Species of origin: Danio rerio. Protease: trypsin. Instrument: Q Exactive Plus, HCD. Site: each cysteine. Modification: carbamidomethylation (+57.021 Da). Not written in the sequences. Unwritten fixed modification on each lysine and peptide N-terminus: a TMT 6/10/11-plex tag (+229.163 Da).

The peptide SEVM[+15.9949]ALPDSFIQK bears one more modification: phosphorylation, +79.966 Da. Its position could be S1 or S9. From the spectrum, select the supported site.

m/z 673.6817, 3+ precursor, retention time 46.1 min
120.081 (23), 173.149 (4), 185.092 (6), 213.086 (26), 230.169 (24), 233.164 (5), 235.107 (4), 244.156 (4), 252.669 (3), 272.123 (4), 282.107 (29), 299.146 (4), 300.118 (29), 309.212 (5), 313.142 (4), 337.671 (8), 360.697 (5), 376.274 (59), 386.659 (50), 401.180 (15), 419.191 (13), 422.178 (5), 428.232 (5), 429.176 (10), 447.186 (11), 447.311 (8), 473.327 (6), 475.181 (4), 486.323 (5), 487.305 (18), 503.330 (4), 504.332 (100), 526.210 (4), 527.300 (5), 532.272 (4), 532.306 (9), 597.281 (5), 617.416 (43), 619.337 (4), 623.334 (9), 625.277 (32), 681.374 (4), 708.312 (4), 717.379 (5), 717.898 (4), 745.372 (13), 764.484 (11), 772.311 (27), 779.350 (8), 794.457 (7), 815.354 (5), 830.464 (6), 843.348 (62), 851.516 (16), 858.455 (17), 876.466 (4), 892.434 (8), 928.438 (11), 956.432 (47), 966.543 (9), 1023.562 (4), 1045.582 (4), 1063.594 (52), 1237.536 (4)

The modification sits at S1, so the peptide is S[+79.9663]EVM[+15.9949]ALPDSFIQK. Putting the modification on S1 matches b_5 at 843.348, b_6 at 956.432 and y_7 at 1063.594; putting it on S9 does not.

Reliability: confident
Peak labels:
120.081 immonium F
185.092 int(PD-CO)
213.086 int(PD)
230.169 tag ion
235.107 int(SF)
244.156 y_2-NH3(2+)
252.669 y_2(2+)
282.107 int(PDS-H2O)
300.118 int(PDS)
309.212 y_3(2+)
376.274 y_1
428.232 b_2-H3PO4
447.186 int(EVM[+15.9949]A)
486.323 y_2-H2O
487.305 y_2-NH3
504.332 y_2
526.210 b_2
527.300 b_3-H3PO4
532.306 y_7(2+)
597.281 a_3
617.416 y_3
625.277 b_3
708.312 b_4-CH4SO
745.372 b_5-H3PO4
764.484 y_4
772.311 b_4
779.350 b_5-CH4SO
815.354 a_5
843.348 b_5
851.516 y_5
858.455 b_6-H3PO4
892.434 b_6-CH4SO
928.438 a_6
956.432 b_6
966.543 y_6
1045.582 y_7-H2O
1063.594 y_7
1237.536 b_9-H2O